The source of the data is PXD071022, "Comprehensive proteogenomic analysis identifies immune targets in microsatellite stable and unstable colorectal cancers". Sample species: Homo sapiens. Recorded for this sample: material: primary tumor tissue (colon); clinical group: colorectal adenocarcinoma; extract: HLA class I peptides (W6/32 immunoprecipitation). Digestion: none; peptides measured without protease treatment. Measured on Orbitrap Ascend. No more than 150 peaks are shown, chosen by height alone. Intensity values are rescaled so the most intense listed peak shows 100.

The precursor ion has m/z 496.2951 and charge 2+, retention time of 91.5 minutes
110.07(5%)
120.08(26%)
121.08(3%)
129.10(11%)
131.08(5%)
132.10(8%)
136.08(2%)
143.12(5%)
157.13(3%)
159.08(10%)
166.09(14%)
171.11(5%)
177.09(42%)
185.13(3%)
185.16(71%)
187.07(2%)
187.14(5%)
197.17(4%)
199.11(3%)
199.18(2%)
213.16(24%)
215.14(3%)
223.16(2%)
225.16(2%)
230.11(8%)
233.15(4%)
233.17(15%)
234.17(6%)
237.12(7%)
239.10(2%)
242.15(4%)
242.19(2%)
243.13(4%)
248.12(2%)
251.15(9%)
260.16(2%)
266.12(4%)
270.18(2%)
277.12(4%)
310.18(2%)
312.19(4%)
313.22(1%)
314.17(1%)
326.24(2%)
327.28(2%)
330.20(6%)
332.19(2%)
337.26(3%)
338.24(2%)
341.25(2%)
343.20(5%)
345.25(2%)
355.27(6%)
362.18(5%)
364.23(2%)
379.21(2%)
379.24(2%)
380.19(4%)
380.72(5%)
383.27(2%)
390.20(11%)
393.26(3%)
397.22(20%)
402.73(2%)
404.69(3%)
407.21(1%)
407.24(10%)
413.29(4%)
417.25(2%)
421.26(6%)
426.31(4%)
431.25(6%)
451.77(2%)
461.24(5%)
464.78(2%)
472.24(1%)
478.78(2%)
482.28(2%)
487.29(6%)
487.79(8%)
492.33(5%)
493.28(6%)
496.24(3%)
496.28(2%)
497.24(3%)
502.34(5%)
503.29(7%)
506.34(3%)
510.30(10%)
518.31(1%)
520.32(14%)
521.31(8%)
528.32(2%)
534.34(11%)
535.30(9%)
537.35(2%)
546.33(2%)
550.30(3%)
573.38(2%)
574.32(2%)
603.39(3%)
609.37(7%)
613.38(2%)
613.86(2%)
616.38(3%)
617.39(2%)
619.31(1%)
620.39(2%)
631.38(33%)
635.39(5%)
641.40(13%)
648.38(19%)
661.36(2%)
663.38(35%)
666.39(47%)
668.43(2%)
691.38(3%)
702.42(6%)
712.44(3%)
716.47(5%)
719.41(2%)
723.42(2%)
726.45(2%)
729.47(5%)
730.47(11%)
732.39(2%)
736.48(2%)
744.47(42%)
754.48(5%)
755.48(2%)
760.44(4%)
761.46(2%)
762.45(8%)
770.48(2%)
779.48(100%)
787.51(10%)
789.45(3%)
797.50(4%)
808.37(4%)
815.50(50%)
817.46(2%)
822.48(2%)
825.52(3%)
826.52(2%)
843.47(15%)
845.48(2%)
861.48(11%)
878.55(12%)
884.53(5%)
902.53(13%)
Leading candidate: KLLFEIASA
Chance of being right: 99%
Competing matches: none
Formula: C47H78N10O13
Theoretical neutral mass: 990.5750 Da
Error: +0.7 ppm
Bond coverage: 7 of 8
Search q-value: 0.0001
Fragment annotation: 120.08 imm. F, 121.08 imm. F iso1, 159.08 y2-H2O, 177.09 y2, 225.16 b2-NH3, 230.11 y3-H2O, 242.19 b2, 248.12 y3, 314.17 int. EIA, 327.28 a3, 337.26 b3-H2O, 338.24 b3-NH3, 343.20 y4-H2O, 355.27 b3, 390.20 int. LFE, 451.77 b8++, 461.24 int. FEIA, 472.24 y5-H2O, 487.29 prec-H2O++, 487.79 prec-NH3++, 502.34 b4, 503.29 int. LLFE, 603.39 a5, 613.38 b5-H2O, 619.31 y6-H2O, 631.38 b5, 716.47 a6, 726.45 b6-H2O, 732.39 y7-H2O, 744.47 b6, 787.51 a7, 797.50 b7-H2O, 815.50 b7, 845.48 y8-H2O, 884.53 b8-H2O, 902.53 b8
Apparently also in the isolation window: IVIGVLHQL, 2+, precursor 496.32. Ions: 132.10 y1, 213.16 b2, 260.16 y2, 326.24 b3, 383.27 b4, 397.22 y3, 510.30 y4, 609.37 y5, 666.39 y6, 779.48 y7, 878.55 y8